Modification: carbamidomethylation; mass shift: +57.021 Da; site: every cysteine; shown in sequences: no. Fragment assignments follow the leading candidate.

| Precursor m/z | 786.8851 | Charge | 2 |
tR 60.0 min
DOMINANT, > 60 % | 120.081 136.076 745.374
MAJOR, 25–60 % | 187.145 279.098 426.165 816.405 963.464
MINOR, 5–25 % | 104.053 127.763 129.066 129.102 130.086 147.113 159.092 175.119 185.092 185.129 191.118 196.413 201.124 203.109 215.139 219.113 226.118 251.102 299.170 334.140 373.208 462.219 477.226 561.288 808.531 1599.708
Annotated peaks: 147.113 [y1]; 462.219 [y4]; 561.288 [y5]; 745.374 [y7]; 816.405 [y8]; 279.098 [b2]; 426.165 [b3]; 129.102 [y1-H2O]; 130.086 [y1-NH3]; 251.102 [a2]; 185.092 [internal-PS]; 185.129 [internal-AL]; 191.118 [internal-FA-CO]; 219.113 [internal-FA]; 334.140 [internal-DFA]; 120.081 [immonium F]; 136.076 [immonium Y]
Proposed peptide: YDFALFAPSVEGEK
Estimated confidence: confident
Mods: none
Elemental formula: C74H105N15O23
Monoisotopic mass: 1571.7508 Da
Error: +3.1 ppm
Intensity explained: 71%
Backbone bonds with an ion: 7 of 13
From protein: TIGR02757 family protein (TPE_0576, S5ZKK0)
Order taken from the database: Y1-D2, A4-F6, P8-S9, E11-E13

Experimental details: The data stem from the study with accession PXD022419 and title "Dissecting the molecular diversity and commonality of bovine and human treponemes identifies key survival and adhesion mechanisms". Enzyme: trypsin. The peptides were measured on Q Exactive.